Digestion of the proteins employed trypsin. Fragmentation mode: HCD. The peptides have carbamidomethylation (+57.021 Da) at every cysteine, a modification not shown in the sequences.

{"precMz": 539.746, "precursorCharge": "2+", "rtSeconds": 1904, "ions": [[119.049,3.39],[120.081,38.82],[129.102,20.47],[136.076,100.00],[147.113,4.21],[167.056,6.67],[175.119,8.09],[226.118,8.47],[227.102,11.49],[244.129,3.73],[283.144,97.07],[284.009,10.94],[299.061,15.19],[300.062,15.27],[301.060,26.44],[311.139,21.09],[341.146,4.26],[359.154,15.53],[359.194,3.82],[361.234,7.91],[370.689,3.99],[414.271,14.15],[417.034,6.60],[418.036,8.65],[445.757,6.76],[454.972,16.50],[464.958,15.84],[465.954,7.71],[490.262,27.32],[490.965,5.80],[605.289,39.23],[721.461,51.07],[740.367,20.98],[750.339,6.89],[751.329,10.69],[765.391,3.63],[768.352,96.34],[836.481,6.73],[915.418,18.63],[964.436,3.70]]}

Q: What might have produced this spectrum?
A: YFYN(deam)NQTK
ID confidence: strong

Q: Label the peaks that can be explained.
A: 120.08 is imm F; 129.10 is y1-H2O; 136.08 is imm Y; 147.11 is y1; 283.14 is a2; 311.14 is b2; 359.19 is y3-NH3; 490.26 is y4; 605.29 is y5; 750.34 is y6-H2O; 751.33 is y6-NH3; 768.35 is y6; 915.42 is y7